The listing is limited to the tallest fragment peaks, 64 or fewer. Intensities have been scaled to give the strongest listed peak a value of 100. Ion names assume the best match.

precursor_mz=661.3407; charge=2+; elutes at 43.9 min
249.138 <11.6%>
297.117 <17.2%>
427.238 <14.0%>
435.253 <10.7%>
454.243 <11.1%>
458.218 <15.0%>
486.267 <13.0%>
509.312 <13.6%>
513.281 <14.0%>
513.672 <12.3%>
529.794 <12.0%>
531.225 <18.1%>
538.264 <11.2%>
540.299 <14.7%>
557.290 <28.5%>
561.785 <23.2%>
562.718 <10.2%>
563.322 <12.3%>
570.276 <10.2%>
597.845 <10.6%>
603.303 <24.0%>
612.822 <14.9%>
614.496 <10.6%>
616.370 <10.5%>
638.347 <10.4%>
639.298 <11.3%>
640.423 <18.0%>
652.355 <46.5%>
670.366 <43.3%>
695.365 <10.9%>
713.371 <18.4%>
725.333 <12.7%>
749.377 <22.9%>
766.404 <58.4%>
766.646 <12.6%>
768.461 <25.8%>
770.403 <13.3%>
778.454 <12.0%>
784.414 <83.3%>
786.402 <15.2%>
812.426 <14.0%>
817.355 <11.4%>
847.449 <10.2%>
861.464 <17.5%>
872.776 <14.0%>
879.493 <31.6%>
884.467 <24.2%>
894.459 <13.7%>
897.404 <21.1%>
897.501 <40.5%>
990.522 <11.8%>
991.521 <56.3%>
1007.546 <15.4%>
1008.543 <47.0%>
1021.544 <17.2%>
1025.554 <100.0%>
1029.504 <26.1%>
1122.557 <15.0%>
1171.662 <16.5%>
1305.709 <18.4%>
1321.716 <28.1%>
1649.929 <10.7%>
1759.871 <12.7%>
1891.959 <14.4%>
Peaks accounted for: 513.281 -> b9(2+); 538.264 -> y4; 557.290 -> b5; 670.366 -> b6; 766.404 -> b7-H2O; 784.414 -> b7; 879.493 -> b8-H2O; 897.501 -> b8; 1007.546 -> b9-H2O; 1008.543 -> b9-NH3; 1025.554 -> b9
Suggested sequence: EEVKAINLQMF
Estimated probability: 0.99
Monoisotopic mass: 1320.6748 Da | Precursor mass error: -6.0 ppm | Explained intensity: 35% | Bonds covered: 5 of 10 | From protein: RUN and FYVE domain-containing protein 1 (RUFY1, Q96T51) | Position in protein: 457-467 | Species: Homo sapiens | Measured neutral mass: 1320.667 Da | Order not shown by the fragments: E1-A5, M10-F11

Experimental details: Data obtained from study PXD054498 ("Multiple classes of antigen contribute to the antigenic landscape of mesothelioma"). The sample was prepared from Homo sapiens. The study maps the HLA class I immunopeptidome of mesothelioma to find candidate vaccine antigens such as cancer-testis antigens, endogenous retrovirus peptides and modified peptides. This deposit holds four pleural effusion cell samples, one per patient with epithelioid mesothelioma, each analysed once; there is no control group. Note that the peptides were measured with no protease digestion. Analysis was carried out on Bruker Daltonics timsTOF series.